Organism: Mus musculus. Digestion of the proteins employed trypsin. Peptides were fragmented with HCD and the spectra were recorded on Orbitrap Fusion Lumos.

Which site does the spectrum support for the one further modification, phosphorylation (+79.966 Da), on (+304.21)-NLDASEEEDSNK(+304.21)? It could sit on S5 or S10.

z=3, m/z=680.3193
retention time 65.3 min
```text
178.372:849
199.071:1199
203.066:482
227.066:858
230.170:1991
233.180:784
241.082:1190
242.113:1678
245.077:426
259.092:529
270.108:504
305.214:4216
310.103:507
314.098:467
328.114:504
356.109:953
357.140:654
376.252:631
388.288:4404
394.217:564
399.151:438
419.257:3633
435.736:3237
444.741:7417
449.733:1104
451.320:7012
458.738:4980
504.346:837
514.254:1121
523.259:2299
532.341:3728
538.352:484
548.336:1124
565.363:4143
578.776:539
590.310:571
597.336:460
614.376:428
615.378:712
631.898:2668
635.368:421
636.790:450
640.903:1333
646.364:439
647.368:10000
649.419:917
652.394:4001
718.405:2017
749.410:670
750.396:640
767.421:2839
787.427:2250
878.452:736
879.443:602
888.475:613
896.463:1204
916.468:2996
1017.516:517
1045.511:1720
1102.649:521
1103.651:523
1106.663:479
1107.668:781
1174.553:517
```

Answer: S5 ((+304.21)-NLDAS(+79.97)EEEDSNK(+304.21)). The site that agrees with y3 at 652.394, y4 at 767.421 and y5 at 896.463 is S5 and not S10.

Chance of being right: 99%
Annotated peaks: internal-DS = 203.066; internal-ED-H2O = 227.066; internal-EE-H2O = 241.082; internal-ED = 245.077; internal-EE = 259.092; intact tag = 305.214; b1 = 419.257; y1 = 451.320; a2 = 504.346; b2 = 532.341; y2-NH3 = 548.336; y2 = 565.363; y3-NH3 = 635.368; b3 = 647.368; y3 = 652.394; b4 = 718.405; y4-H2O = 749.410; y4-NH3 = 750.396; y4 = 767.421; b5-H3PO4 = 787.427; y5-H2O = 878.452; y5-NH3 = 879.443; y5 = 896.463; b6-H3PO4 = 916.468; b7-H3PO4 = 1045.511; b8-H3PO4 = 1174.553